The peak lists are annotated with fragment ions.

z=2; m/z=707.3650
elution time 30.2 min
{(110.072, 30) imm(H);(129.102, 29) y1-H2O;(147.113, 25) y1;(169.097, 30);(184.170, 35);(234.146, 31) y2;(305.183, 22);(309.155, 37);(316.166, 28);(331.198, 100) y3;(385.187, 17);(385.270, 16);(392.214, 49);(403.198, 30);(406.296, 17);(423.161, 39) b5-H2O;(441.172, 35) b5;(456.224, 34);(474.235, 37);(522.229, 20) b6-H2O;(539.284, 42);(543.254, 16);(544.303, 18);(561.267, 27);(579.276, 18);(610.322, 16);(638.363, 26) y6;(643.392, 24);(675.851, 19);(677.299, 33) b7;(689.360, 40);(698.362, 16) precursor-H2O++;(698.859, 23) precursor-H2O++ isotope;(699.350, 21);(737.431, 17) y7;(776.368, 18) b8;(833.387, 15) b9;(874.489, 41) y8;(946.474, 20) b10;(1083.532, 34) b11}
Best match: AN[Ammonia-loss]GNTVHVGIHPSK (outside chance); alternatively ANGN[Ammonia-loss]TVHVGIHPSK (outside chance)
The doubt is over which residue is modified.
Measured neutral mass: 1412.715 Da

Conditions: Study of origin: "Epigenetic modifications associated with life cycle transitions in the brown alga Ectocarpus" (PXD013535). Source species: Ectocarpus siliculosus. Sample details: strain: Ec32; material: histones from isolated nuclei; extract: acid-extracted histones, SDS-PAGE gel band, protease digest. Protease for the digest: trypsin. The measurements used Q Exactive HF-X as the mass spectrometer and HCD for fragmentation.